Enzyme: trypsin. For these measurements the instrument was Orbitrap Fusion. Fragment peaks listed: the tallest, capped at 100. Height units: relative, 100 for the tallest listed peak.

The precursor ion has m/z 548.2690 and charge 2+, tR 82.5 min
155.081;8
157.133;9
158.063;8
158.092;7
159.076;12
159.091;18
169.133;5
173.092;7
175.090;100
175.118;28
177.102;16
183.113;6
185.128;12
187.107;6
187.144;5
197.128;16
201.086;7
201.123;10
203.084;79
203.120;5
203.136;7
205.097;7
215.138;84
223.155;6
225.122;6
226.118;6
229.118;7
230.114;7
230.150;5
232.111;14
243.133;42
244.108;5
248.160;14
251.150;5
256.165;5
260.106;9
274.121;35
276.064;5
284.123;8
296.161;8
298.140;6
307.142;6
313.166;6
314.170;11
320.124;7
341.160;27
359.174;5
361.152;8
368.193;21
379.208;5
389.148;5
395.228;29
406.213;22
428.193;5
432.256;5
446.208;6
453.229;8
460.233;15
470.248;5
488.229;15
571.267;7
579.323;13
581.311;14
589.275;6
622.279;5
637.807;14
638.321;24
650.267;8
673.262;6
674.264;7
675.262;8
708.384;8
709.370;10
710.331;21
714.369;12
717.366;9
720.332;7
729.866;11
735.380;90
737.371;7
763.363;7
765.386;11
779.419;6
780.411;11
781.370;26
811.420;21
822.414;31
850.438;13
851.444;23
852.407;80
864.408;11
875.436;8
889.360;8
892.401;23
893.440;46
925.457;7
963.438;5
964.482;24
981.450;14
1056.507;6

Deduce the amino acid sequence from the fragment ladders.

Precursor record: m/z 548.2690 | charge 2+ | neutral mass 1094.523 Da.

The y series goes from the C-terminus, and its starting value is water plus a proton (19.018):
y2 248.160: +229.142 = a gap that fits K + T (order open)
y3 395.228: +147.068 = F
y4 581.311: +186.083 = W
y5 638.321: +57.010 = G
y6 735.380: +97.059 = P
y7 822.414: +87.034 = S
y8 893.440: +71.026 = A
y9 964.482: +71.042 = A
MH+ exceeds the last y ion by 131.05, corresponding to M

b series, reading in from the N-terminus, initial value a proton (1.007):
b2 203.084: +202.077 = a gap that fits A + M, or D + S, or T + T (order open)
b3 274.121: +71.037 = A
b4 361.152: +87.031 = S

These steps get as far as MAASPGWF[229.142], leaving the gaps open.

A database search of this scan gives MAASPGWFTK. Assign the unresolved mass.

TK accounts for the 229.142 gap (calc. 229.143).
Calculated mass 1094.522 Da; observed 1094.523 Da.

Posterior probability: 99%
Fragment ions: [(248.160, "y2"), (395.228, "y3"), (581.311, "y4"), (638.321, "y5"), (735.380, "y6"), (368.193, "y6^2+"), (822.414, "y7"), (893.440, "y8"), (964.482, "y9"), (203.084, "b2"), (274.121, "b3"), (361.152, "b4"), (230.150, "y2-H2O"), (717.366, "y6-H2O"), (875.436, "y8-H2O"), (175.090, "a2"), (230.114, "internal AAS"), (341.160, "internal PGW"), (428.193, "internal SPGW"), (488.229, "internal PGWF"), (589.275, "internal PGWFT"), (159.091, "immonium W")]